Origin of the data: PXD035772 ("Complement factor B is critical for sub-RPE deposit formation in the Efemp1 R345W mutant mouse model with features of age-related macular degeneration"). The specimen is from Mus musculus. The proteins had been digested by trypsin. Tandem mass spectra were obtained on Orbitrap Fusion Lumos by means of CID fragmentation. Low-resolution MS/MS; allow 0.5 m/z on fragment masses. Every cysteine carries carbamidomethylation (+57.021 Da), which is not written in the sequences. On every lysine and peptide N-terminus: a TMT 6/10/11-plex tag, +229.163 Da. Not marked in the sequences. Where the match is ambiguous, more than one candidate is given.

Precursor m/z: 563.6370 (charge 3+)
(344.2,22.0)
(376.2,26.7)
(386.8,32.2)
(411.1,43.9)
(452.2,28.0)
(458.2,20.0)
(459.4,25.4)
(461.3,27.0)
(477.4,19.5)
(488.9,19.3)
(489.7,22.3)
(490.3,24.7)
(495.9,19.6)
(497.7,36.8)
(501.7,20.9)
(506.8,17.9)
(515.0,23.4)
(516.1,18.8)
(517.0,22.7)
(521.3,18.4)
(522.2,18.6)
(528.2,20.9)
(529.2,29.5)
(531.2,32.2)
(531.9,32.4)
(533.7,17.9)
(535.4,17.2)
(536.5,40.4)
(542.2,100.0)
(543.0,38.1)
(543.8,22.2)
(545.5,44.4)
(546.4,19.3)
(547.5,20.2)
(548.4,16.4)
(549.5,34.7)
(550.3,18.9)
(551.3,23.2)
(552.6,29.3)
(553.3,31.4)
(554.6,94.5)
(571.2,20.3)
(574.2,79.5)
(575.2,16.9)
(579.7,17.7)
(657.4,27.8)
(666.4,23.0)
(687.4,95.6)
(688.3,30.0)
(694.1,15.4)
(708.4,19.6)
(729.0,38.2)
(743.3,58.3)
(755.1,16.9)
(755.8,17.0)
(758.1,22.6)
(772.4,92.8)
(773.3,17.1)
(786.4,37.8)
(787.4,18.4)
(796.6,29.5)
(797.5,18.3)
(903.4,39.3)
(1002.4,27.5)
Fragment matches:
411.1 → y3
574.2 → y4
687.4 → y5
786.4 → y6
459.4 → y7^2
517.0 → y8^2
458.2 → b2
529.2 → b3
657.4 → b4
772.4 → b5
903.4 → b6
452.2 → b6^2
1002.4 → b7
501.7 → b7^2
708.4 → b10^2
758.1 → b11^2
575.2 → y4 iso1
688.3 → y5 iso1
773.3 → b5 iso1
787.4 → y6 iso1
Possible identities: {"DIAQDMVLYHVR": "99%"}
PTMs: only the fixed ones | Theoretical neutral mass: 1687.8919 Da | Bond coverage: 10 of 11 | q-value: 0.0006 | Neutral mass: 1687.889 Da | Stretches of unproven order: D1-I2